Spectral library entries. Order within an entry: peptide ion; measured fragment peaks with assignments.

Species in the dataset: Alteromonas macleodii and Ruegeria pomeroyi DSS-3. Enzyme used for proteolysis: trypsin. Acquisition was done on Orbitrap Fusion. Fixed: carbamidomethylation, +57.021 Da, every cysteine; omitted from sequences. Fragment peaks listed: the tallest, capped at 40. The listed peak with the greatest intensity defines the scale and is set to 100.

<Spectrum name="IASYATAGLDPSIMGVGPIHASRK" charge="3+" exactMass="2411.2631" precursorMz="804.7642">
<mz_values>157.133 173.092 175.119 185.092 185.128 185.164 223.107 233.164 251.102 254.150 272.160 298.177 304.129 318.181 322.139 357.175 393.176 458.213 461.288 476.212 598.342 713.325 725.403 782.916 808.480 865.499 867.969 903.489 914.397 954.011 989.529 1021.589 1042.459 1048.476 1115.079 1152.629 1162.514 1350.578 1449.798 1564.827</mz_values>
<intensity_values>23.82 8.98 8.97 9.16 39.14 12.96 27.05 12.06 19.32 17.91 22.58 11.52 16.71 9.91 23.69 9.00 18.81 11.68 11.32 11.85 17.11 10.74 100.00 12.15 16.43 44.82 25.29 17.16 11.85 22.31 17.14 39.99 9.73 9.94 9.56 36.96 14.28 21.67 45.39 9.75</intensity_values>
<label>"a2" "internal-AT" "" "internal-PS" "b2" "" "internal-SY-CO" "" "internal-SY" "b3-H2O" "b3" "internal-PSI" "internal-ASY-H2O" "" "internal-ASY" "internal-AGLD" "internal-ASYA" "" "y4" "" "y5" "" "y14 2+" "y15 2+" "y7" "y8" "y17 2+" "y18 2+" "" "y19 2+" "y20 2+" "y10" "" "" "" "y11" "" "" "y14" "y15"</label>
</Spectrum>
Estimated confidence: high, 99%

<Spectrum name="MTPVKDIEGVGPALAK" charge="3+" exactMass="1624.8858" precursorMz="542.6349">
<mz_values>157.097 159.094 160.079 169.133 197.128 205.100 218.150 226.118 228.170 233.095 244.129 250.165 278.676 282.181 311.207 325.223 331.233 339.202 402.270 405.739 410.236 440.250 489.257 499.324 551.282 553.335 556.344 599.345 602.340 655.413 682.376 697.404 712.434 715.424 739.397 838.465 841.478 954.562 1069.587 1197.683</mz_values>
<intensity_values>4.48 4.44 100.00 25.66 11.46 53.08 17.60 12.70 4.50 26.81 4.75 7.20 4.96 4.40 5.48 7.56 10.28 5.00 6.11 5.53 4.82 14.09 7.14 17.60 4.84 6.23 54.69 19.37 8.05 6.71 7.20 16.20 31.84 4.41 9.16 5.73 16.55 9.77 22.09 11.72</intensity_values>
<label>"internal-GV" "" "" "internal-PV-CO" "internal-PV" "a2" "y2" "internal-GPA" "internal-VK" "b2" "internal-KD" "y5 2+" "y6 2+" "internal-PAL" "" "internal-PVK" "y3" "internal-GPAL" "y4" "" "" "internal-PVKD" "" "y5" "" "internal-PVKDI" "y6" "y12 2+" "" "y7" "internal-PVKDIE" "y14 2+" "y8" "" "" "" "y9" "y10" "y11" "y12"</label>
</Spectrum>
Estimated confidence: high, 99%

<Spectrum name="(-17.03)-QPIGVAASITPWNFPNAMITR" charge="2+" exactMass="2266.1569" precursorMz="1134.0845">
<mz_values>169.133 171.113 175.119 199.107 228.134 242.185 271.177 276.167 294.180 322.175 379.198 389.252 428.262 450.271 478.266 503.214 520.289 545.250 549.302 620.340 802.424 949.493 970.527 983.512 985.532 986.559 1063.533 1249.632 1344.714 1346.668 1348.689 1403.688 1447.714 1520.839 1560.794 1647.847 1648.801 1718.870 1719.861 1789.901</mz_values>
<intensity_values>5.82 5.78 15.48 4.03 4.69 15.03 4.71 10.27 3.88 9.75 55.71 3.84 11.14 61.91 98.00 3.86 4.97 3.84 69.73 17.59 37.21 12.89 4.68 10.38 12.29 7.95 10.69 4.66 12.90 100.00 9.50 10.02 55.71 4.90 15.80 31.10 21.04 11.29 14.49 22.50</intensity_values>
<label>"" "internal-IG" "y1" "internal-TP" "internal-GVA" "" "" "y2" "a3" "b3" "b4" "y3" "" "a5" "b5" "" "y4" "internal-PWNF" "b6" "b7" "y7" "y8" "" "" "" "" "y9" "y10" "" "y11" "" "" "y12" "" "y13" "y14" "" "y15" "y15 iso1" "y16"</label>
</Spectrum>
Estimated confidence: high, 99%